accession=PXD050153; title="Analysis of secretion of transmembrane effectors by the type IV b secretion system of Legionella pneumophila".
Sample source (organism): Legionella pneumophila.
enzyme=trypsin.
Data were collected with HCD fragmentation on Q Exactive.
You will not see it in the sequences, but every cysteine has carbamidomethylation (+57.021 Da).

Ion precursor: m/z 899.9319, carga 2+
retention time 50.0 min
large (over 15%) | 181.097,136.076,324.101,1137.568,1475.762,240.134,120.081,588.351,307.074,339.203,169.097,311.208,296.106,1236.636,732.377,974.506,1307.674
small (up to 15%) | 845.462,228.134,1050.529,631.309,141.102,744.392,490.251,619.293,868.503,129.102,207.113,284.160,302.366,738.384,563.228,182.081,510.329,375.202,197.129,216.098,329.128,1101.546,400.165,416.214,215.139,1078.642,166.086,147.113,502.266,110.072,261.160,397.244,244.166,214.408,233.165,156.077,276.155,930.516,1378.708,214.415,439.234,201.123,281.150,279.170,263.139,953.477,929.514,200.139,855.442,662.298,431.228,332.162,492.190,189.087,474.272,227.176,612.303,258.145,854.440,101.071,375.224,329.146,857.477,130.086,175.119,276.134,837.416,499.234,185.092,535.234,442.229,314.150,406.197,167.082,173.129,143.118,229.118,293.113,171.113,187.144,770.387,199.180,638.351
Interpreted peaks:
y1 147.113
y2 276.155
y3 375.224
y4 490.251
y5 619.293
y6 732.377
y7 845.462
y8 974.506
y9 1137.568
y10 1236.636
y11 1307.674
y12 1378.708
y13 1475.762
y13²⁺ 738.384
b2 324.101
b4 492.190
b5 563.228
b6 662.298
y1-H2O 129.102
y1-NH3 130.086
y2-H2O 258.145
a2 296.106
a5 535.234
internal PAA 240.134
internal CPA 329.128
internal PAAV 339.203
internal CPAA 400.165
internal YEI 406.197
internal PAAVY 502.266
internal PAAVYE 631.309
Y immonium 136.076
Best candidate: YCPAAVYEIIEDVEK
Estimated probability: 99%
Chemical formula: C81H123N17O27S
Monoisotopic mass: 1797.8495 Da
Precursor error: -0.1 ppm
Matched intensity: 47%
Cleavages seen: 13 of 14
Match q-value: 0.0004
Neutral mass: 1797.849 Da
Order not fixed by the main ion series: Y1-C2